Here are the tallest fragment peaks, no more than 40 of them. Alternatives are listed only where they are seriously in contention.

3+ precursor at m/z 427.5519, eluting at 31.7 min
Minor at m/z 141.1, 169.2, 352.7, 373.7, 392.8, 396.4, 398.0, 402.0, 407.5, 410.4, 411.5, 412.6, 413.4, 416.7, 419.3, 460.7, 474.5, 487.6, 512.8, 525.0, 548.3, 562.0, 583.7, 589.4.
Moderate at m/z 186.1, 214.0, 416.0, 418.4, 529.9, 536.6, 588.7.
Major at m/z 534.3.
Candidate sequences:
* NVFTC[+57.0215]ENIRK (0.99)
Modifications: carbamidomethylation on C5
Molecular formula: C54H89N17O17S
Share of listed intensity explained: 71%
Bonds covered: 6 of 9
Source protein: Isochorismatase (dhbB, P45743)
Position in protein: 228-237
Taxon: Bacillus subtilis
Annotated peaks: a2 (186.1), b2 (214.0), y6²⁺ (410.4), y3 (416.0), y7²⁺ (460.7), y4 (529.9), y8²⁺ (534.3), y9²⁺ (583.7)

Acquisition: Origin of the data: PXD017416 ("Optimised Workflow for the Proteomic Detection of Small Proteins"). The biological material was derived from Bacillus subtilis subsp. subtilis str. 168. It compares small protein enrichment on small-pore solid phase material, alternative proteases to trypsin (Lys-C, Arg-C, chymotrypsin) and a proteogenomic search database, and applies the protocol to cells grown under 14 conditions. Sample details: strain: 168 trp+; material: cells; extract: Lys-C digest; method: LTQ Orbitrap Elite, CID. Proteins were digested with trypsin. These are CID spectra. Expect fragment mass errors of up to 0.5 m/z.